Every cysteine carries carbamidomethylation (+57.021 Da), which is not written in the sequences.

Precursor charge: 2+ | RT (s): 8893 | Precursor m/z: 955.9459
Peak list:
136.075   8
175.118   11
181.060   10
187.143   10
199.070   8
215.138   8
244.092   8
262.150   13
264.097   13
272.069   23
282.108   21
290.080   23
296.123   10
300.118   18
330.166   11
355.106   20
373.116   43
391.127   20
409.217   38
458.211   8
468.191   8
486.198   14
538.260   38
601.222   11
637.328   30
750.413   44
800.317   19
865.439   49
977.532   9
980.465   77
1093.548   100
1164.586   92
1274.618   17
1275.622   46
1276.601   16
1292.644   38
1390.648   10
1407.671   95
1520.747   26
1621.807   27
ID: ECTLDQALDDIVEFSR - 99%
Chemical formula: C80H127N21O31S
Precursor error: +2.3 ppm
Intensity explained: 85%
Cleavages seen: 14 of 15
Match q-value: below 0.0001
Ion assignments: 175.118: y1; 187.143: TL-CO internal; 215.138: TL internal; 244.092: DQ internal; 262.150: y2; 272.069: b2-H2O; 290.080: b2; 330.166: TLD internal; 373.116: b3-H2O; 391.127: b3; 409.217: y3; 486.198: b4-H2O; 538.260: y4; 601.222: b5-H2O; 637.328: y5; 750.413: y6; 800.317: b7-H2O; 865.439: y7; 980.465: y8; 1093.548: y9; 1164.586: y10; 1275.622: y11-NH3; 1292.644: y11; 1390.648: y12-NH3; 1407.671: y12; 1520.747: y13; 1621.807: y14

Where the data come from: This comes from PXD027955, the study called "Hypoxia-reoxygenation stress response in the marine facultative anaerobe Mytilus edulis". Species: Mytilus edulis. Sample conditions: material: digestive gland mitochondria; extract: phosphoprotein enrichment; treatment: hypoxia-reoxygenation (10 min anoxia, 15 min reoxygenation). The proteins had been digested by trypsin. The experiment used Q Exactive as its mass spectrometer.